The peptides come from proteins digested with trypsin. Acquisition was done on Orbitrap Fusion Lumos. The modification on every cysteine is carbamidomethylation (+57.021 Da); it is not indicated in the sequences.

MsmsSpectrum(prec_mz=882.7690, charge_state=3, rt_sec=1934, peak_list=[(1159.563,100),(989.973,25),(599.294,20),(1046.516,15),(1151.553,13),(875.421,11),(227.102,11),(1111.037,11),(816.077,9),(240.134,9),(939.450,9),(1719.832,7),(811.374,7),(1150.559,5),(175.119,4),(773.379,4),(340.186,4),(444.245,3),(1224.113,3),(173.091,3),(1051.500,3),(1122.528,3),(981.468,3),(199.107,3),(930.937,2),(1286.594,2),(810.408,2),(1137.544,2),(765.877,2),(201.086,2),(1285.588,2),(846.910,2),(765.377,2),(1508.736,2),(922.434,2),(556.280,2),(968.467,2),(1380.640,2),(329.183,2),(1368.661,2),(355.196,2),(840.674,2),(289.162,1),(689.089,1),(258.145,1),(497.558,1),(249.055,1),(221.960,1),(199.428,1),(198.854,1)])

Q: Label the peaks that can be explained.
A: 173.091 a2, 175.119 y1, 199.107 PE-CO internal, 201.086 b2, 227.102 PE internal, 240.134 EK-H2O internal, 258.145 EK internal, 289.162 y2, 329.183 b3, 340.186 PEI internal, 355.196 EKP internal, 599.294 y4, 765.377 y12^2+, 765.877 y12^2+ 13C, 773.379 y19^3+, 811.374 y6, 816.077 y20^3+, 846.910 y13^2+, 875.421 y14^2+, 930.937 y15-NH3^2+, 939.450 y15^2+, 981.468 y16-NH3^2+, 989.973 y16^2+, 1046.516 y17^2+, 1051.500 y8-NH3, 1111.037 y18^2+, 1122.528 y9-NH3, 1150.559 y19-H2O^2+, 1159.563 y19^2+, 1285.588 y10-NH3, 1286.594 y10-NH3 13C

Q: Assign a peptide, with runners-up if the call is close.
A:
  AEKPEITQGYNLYATRPDFYNR (confidence 99%)